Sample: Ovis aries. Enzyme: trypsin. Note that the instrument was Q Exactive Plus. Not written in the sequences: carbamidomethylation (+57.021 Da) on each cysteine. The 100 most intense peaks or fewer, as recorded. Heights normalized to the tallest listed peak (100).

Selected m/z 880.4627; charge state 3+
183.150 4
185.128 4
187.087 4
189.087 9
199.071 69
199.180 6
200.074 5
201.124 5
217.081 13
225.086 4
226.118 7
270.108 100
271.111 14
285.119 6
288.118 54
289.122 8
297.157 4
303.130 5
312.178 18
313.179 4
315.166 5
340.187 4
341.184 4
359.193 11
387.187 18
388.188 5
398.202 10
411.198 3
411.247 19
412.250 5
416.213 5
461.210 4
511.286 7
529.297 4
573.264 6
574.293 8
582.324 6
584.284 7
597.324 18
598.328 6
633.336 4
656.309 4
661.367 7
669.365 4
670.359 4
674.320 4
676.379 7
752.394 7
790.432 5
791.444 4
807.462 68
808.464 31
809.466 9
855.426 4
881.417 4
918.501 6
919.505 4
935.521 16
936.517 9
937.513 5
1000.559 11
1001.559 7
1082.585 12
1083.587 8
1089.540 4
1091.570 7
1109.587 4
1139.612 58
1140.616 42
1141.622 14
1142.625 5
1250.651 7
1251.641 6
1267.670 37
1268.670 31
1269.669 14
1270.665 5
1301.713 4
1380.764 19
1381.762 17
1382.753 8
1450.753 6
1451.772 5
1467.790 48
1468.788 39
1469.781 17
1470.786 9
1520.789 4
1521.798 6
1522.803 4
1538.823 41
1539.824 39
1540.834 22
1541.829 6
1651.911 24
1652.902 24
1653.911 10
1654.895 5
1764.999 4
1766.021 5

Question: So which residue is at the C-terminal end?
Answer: Arginine, R.

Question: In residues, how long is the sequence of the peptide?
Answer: Residue count: 24.

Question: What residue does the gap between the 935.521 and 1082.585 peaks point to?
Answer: The difference is 147.064, which corresponds to phenylalanine (F), residue mass 147.068.

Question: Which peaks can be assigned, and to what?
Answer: 312.178 is y2 +HR; 411.247 is y3 +V; 597.324 is y4 +W; 807.462 is y6 +PL; 935.521 is y7 +Q; 1082.585 is y8 +F; 1139.612 is y9 +G; 1267.670 is y10 +Q; 1380.764 is y11 +L; 1467.790 is y12 +S; 1538.823 is y13 +A; 1651.911 is y14 +L; 1764.999 is y15 +I; 217.081 is b2 +DT; 288.118 is b3 +A; 387.187 is b4 +V; 573.264 is b5 +W; 674.320 is b6 +T; 790.432 is y6-NH3; 918.501 is y7-NH3; 1250.651 is y10-NH3; 1450.753 is y12-NH3; 1521.798 is y13-NH3; 199.071 is b2-H2O; 270.108 is b3-H2O; 656.309 is b6-H2O; 189.087 is a2; 359.193 is a4; 185.128 is internal LA; 201.124 is internal SI; 226.118 is internal QP; 303.130 is internal TGGS; 315.166 is internal GGSI; 200.074 is b2-H2O isotope; 271.111 is b3-H2O isotope; 289.122 is b3 isotope; 313.179 is y2 isotope; 388.188 is b4 isotope; 412.250 is y3 isotope; 598.328 is y4 isotope; 808.464 is y6 isotope; 809.466 is y6 2nd isotope; 919.505 is y7-NH3 isotope; 936.517 is y7 isotope; 937.513 is y7 2nd isotope; 1083.587 is y8 isotope; 1140.616 is y9 isotope; 1141.622 is y9 2nd isotope; 1142.625 is y9 3rd isotope; 1268.670 is y10 isotope; 1269.669 is y10 2nd isotope; 1270.665 is y10 3rd isotope; 1381.762 is y11 isotope; 1468.788 is y12 isotope; 1469.781 is y12 2nd isotope; 1470.786 is y12 3rd isotope; 1522.803 is y13-NH3 isotope; 1539.824 is y13 isotope; 1540.834 is y13 2nd isotope; 1541.829 is y13 3rd isotope; 1652.902 is y14 isotope; 1653.911 is y14 2nd isotope

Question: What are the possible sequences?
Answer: DTAVWTGGSILASLQGFQPLWVHR
Conf.: 99%

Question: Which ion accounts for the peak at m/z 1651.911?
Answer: m/z 1651.911, ion y14, the last 14 residues (LASLQGFQPLWVHR), charge 1+.

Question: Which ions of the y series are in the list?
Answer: y2, y3, y4, y6, y7, y8, y9, y10, y11, y12, y13, y14 and y15.

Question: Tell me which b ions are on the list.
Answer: b2, b3, b4, b5 and b6.